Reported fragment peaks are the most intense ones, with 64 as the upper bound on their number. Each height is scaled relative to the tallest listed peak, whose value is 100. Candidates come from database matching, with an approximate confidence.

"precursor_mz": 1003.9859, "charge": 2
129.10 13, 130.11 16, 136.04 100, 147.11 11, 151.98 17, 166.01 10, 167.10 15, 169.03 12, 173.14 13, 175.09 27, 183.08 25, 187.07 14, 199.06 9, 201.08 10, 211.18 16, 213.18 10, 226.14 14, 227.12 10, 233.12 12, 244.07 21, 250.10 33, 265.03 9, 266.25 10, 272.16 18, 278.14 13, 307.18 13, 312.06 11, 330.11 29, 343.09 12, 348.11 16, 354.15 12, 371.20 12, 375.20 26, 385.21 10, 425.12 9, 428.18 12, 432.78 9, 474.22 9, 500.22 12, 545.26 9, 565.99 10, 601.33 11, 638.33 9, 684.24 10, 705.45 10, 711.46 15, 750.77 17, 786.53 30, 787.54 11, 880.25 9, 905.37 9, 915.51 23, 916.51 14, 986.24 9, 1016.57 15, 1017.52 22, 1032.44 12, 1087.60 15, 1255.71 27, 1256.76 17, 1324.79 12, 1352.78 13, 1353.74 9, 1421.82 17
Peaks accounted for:
175.09 y1
371.20 y3
786.53 y8
915.51 y9
1016.57 y10
1087.60 y11
1255.71 y13
278.14 b2
375.20 b3
1421.82 y15-H3PO4
250.10 a2
711.46 y7-H2O or y15-H3PO4^2+
1324.79 y14-H3PO4 or b14-H3PO4
136.04 Imm-Y
787.54 y8 iso1
916.51 y9 iso1
1256.76 y13 iso1
Plausible peptides:
#1 NYPLPS[Phospho]PAATEGGSLTPVR | 0.99
Chemical formula: C85H136N23O31P
Calculated mass: 2005.9510 Da
Intensity explained: 41%
Species: Mus musculus
Observed mass: 2005.957 Da

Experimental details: Species of origin: Mus musculus. Which instrument? Orbitrap Fusion Lumos. Fragment tolerance: 0.5 m/z.